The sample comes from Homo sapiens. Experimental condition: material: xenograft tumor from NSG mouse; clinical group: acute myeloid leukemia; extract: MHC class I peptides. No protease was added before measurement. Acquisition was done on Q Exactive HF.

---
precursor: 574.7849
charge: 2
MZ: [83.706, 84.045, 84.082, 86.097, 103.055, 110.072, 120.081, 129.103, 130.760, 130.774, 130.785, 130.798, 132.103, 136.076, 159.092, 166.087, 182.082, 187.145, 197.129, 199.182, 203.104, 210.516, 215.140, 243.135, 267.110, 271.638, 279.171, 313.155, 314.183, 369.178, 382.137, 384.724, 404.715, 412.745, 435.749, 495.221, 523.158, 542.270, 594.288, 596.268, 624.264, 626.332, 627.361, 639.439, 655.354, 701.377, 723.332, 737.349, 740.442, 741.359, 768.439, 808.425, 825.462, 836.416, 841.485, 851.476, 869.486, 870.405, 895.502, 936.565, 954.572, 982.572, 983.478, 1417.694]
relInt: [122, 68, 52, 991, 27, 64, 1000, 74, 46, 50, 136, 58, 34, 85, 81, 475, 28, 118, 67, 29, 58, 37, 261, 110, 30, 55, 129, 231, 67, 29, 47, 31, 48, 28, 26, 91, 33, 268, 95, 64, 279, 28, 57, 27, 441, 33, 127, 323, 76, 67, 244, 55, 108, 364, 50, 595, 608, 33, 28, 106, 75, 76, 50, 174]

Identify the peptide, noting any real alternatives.
LEDEHLVFF
ID confidence: 90%
Competing matches: LEDHELVFF 5%
The order of two neighbouring residues is in doubt.

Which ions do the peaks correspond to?
imm(E-H2O) (84.045); imm(L/I) (86.097); imm(H) (110.072); imm(F) (120.081); y1 (166.087); a2 (215.140); b2 (243.135); internal-EH (267.110); y2 (313.155); b6²⁺ (369.178); internal-DEH (382.137); internal-DEHL (495.221); a5 (596.268); b5 (624.264); b6 (737.349); a7 (808.425); b7 (836.416); b8 (983.478)

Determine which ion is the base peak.
m/z 120.081 is imm(F): the immonium ion of phenylalanine.

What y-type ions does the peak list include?
y1 and y2.

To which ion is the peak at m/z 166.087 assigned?
The ion y1 accounts for m/z 166.087: the last residue (F), charge 1+.

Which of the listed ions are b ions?
b2, b5, b6, b7 and b8.